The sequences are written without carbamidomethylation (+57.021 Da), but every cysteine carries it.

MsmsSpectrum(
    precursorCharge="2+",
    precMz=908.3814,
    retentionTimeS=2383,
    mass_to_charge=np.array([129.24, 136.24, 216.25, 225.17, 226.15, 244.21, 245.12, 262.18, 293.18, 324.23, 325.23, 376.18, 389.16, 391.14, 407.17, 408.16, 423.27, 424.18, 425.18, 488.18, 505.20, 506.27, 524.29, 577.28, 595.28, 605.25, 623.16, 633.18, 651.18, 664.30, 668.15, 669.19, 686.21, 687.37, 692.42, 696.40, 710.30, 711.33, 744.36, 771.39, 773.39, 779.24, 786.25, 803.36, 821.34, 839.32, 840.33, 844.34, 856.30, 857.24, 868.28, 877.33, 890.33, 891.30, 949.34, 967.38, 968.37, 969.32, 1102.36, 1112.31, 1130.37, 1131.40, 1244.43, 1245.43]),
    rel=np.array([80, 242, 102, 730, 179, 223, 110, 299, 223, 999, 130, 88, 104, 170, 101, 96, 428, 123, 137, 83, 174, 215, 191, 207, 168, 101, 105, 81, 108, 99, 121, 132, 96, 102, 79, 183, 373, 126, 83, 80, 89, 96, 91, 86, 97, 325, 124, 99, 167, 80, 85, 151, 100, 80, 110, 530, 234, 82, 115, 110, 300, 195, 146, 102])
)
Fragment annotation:
- 225.17: b2
- 324.23: b3
- 423.27: b4
- 424.18: b4 isotope
- 425.18: y3
- 506.27: b5-H2O
- 524.29: b5
- 577.28: b6-H2O
- 595.28: b6
- 668.15: y5-H2O
- 669.19: y5-NH3
- 686.21: y5
- 692.42: b7-H2O
- 696.40: b12++
- 710.30: b7
- 711.33: b7 isotope
- 821.34: b8-H2O
- 839.32: b8
- 840.33: b8 isotope
- 949.34: b9-H2O
- 967.38: b9
- 968.37: b9 isotope
- 1130.37: b10
- 1131.40: b10 isotope
- 1244.43: b11
- 1245.43: b11 isotope
Top hit: SHVVTADEQYNM[+15.9949]NEY (99%)
Mods: oxidation on M12; Formula: C76H110N20O30S; Theoretical neutral mass: 1814.7417 Da; Protein's organism: Exaiptasia diaphana; Neutral mass: 1814.748 Da; Order not fixed by the main ion series: S1-H2, N13-Y15

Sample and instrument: The biological material was derived from Exaiptasia diaphana. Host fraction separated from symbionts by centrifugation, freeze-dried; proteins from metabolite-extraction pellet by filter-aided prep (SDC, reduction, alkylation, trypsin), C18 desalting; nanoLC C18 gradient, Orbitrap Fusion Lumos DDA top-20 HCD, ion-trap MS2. Cleaved with trypsin. Fragmentation: HCD; instrument: Orbitrap Fusion Lumos. Fragment tolerance: 0.5 m/z.